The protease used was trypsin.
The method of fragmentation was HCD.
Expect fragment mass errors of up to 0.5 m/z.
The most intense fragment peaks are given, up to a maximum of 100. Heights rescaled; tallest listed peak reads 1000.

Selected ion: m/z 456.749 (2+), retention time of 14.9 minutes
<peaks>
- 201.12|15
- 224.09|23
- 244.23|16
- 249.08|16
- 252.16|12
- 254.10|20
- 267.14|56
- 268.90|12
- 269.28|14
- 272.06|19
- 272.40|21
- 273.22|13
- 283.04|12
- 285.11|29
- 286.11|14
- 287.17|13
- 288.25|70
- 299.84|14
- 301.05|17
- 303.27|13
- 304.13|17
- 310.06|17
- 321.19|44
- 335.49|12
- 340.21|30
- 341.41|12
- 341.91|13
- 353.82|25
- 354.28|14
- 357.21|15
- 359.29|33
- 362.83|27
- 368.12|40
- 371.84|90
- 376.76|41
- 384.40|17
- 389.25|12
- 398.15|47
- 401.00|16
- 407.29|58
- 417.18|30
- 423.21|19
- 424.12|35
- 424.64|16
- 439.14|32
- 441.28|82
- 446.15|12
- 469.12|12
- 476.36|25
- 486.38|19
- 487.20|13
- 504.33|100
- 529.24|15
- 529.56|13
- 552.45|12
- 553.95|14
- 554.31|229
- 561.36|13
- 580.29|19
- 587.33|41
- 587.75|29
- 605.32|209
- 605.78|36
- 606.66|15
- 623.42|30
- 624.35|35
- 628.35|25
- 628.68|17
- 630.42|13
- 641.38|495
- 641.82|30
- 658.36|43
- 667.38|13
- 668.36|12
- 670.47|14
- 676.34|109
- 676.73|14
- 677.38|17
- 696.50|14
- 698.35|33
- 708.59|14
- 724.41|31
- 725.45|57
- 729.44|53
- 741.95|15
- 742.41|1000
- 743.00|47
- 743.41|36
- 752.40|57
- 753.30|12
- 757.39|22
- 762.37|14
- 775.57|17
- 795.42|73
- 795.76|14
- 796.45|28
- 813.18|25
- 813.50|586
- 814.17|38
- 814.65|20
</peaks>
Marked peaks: [(285.11, "y_2 +EH"), (441.28, "y_3 +R"), (554.31, "y_4 +L"), (641.38, "y_5 +S"), (742.41, "y_6 +T"), (371.84, "y_6²⁺"), (813.50, "y_7 +A"), (407.29, "y_7²⁺"), (359.29, "b_4"), (628.35, "b_6 +LR"), (757.39, "b_7 +E"), (267.14, "y_2-H2O"), (623.42, "y_5-H2O"), (624.35, "y_5-NH3"), (724.41, "y_6-H2O"), (725.45, "y_6-NH3"), (795.42, "y_7-H2O"), (254.10, "b_3-H2O"), (729.44, "a_7")]
What it could be:
1) VATSLREH (confident, 99%)
Mods: none; Chemical formula: C38H65N13O13; Explained intensity: 59%; Cleavages seen: 7 of 7; Specificity: one end was not made by the enzyme; Order not shown by the fragments: none